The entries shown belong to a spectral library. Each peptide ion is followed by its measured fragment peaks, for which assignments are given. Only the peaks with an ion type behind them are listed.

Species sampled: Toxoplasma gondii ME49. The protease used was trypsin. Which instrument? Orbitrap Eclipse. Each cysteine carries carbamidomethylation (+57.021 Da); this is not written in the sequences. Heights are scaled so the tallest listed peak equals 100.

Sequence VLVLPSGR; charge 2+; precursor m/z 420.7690
86.096 -- 72 <imm L/I>; 112.086 -- 3 <imm R-NH3>; 158.092 -- 5 <y1-NH3>; 175.119 -- 18 <y1>
185.165 -- 76 <a2>; 208.616 -- 5 <y4++>; 213.160 -- 69 <b2>; 232.141 -- 3 <y2>
302.146 -- 4 <y3-NH3>; 312.228 -- 13 <b3>; 319.174 -- 5 <y3>; 398.215 -- 4 <y4-H2O>
399.200 -- 18 <y4-NH3>; 416.227 -- 75 <y4>; 512.284 -- 6 <y5-NH3>; 529.310 -- 54 <y5>
628.379 -- 100 <y6>; 741.460 -- 14 <y7>
Reliability: very high

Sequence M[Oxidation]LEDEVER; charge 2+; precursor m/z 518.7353
84.044 -- 3 <imm E-H2O>; 86.096 -- 14 <imm L/I>; 102.055 -- 6 <imm E>; 175.119 -- 24 <y1>
197.129 -- 6 <b2-CH4SO>; 233.132 -- 64 <a2>; 261.127 -- 15 <b2>; 286.151 -- 3 <y2-H2O>
287.135 -- 4 <y2-NH3>; 304.162 -- 11 <y2>; 326.173 -- 4 <b3-CH4SO>; 390.169 -- 10 <b3>
403.231 -- 16 <y3>; 486.736 -- 44 <prec-CH4SO++>; 510.224 -- 10 <prec-NH3++>; 514.264 -- 3 <y4-H2O>
532.273 -- 21 <y4>; 647.300 -- 52 <y5>; 758.333 -- 17 <y6-H2O>; 776.342 -- 100 <y6>
889.425 -- 27 <y7>
Reliability: very high

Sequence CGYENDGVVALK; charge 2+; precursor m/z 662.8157
129.102 -- 28 <y1-H2O>; 130.086 -- 20 <y1-NH3>; 133.043 -- 29 <a1>; 136.075 -- 100 <imm Y>
147.113 -- 45 <y1>; 218.059 -- 56 <b2>; 260.196 -- 18 <y2>; 331.234 -- 46 <y3>
381.123 -- 65 <b3>; 430.303 -- 39 <y4>; 653.810 -- 26 <prec-H2O++>; 701.419 -- 27 <y7>
815.468 -- 39 <y8>; 944.507 -- 56 <y9>; 1107.561 -- 27 <y10>; 1164.601 -- 24 <y11>
Reliability: very high

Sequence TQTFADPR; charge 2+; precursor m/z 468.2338
84.044 -- 2 <imm Q-NH3>; 120.081 -- 3 <imm F>; 175.119 -- 9 <y1>; 202.119 -- 2 <a2>
212.103 -- 2 <b2-H2O>; 213.087 -- 2 <b2-NH3>; 221.129 -- 3 <int. TF-CO>; 230.114 -- 17 <b2>
249.124 -- 2 <int. TF>; 254.161 -- 2 <y2-H2O>; 255.145 -- 5 <y2-NH3>; 272.172 -- 100 <y2>
313.151 -- 2 <b3-H2O>; 331.162 -- 3 <b3>; 334.141 -- 1 <int. FAD>; 435.190 -- 1 <int. TFAD>
458.237 -- 1 <y4>; 605.305 -- 4 <y5>; 646.285 -- 2 <b6-H2O>; 706.353 -- 18 <y6>
Reliability: very high

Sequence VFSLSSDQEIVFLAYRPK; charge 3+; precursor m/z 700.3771
120.080 -- 94 <imm F>; 173.128 -- 17 <int. SL-CO>; 201.124 -- 13 <int. SL>; 219.149 -- 100 <a2>
235.108 -- 12 <int. FS>; 244.094 -- 6 <int. DQ>; 244.166 -- 10 <y2>; 247.144 -- 45 <b2>
258.110 -- 6 <int. QE>; 288.155 -- 7 <int. SLS>; 316.167 -- 13 <b3-H2O>; 334.176 -- 18 <b3>
373.136 -- 7 <int. DQE>; 418.155 -- 10 <int. SSDQ>; 563.329 -- 20 <y4>; 634.367 -- 55 <y5>
747.453 -- 39 <y6>; 826.935 -- 25 <y14++>; 827.435 -- 47 <y14++ iso1>; 894.521 -- 79 <y7>
926.995 -- 38 <y16++>; 993.590 -- 60 <y8>; 1106.672 -- 26 <y9>; 1107.676 -- 27 <y9 iso1>
1235.704 -- 18 <y10>
Reliability: very high